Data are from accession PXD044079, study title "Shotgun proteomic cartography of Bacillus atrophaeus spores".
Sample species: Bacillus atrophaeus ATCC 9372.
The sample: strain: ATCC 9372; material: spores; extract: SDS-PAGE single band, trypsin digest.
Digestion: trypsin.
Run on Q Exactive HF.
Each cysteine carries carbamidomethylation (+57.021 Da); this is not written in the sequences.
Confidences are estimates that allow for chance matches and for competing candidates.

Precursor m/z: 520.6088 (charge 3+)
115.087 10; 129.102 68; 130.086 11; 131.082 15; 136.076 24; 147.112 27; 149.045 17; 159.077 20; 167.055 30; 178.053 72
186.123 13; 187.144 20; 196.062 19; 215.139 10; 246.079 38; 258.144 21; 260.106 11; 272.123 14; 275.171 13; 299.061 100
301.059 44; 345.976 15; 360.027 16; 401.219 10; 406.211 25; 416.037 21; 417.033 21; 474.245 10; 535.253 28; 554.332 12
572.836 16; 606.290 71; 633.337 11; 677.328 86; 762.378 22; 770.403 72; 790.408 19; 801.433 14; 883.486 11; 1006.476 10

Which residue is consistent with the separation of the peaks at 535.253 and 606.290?
The spacing of 71.037 matches alanine (A), whose residue mass is 71.037.

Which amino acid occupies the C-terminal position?
The residue is lysine (K).

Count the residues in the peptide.
15 amino acid residues.

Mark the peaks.
y_1 at 147.112, y_2 at 275.171, y_3 at 406.211, y_4 at 535.253, y_5 at 606.290, y_6 at 677.328, y_7 at 790.408, y_9 at 1006.476, b_2 at 159.077, b_6 at 554.332, b_8 at 770.403, b_9 at 883.486, y_1-18 at 129.102, y_1-17 at 130.086, y_2-17 at 258.144, a_2 at 131.082, int(GK) at 186.123, int(MQ) at 260.106, int(AAE) at 272.123

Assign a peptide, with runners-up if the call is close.
ASGKPLSELAAEMQK, confident

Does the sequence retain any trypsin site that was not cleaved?
No missed cleavages.

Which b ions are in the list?
b2, b6, b8 and b9.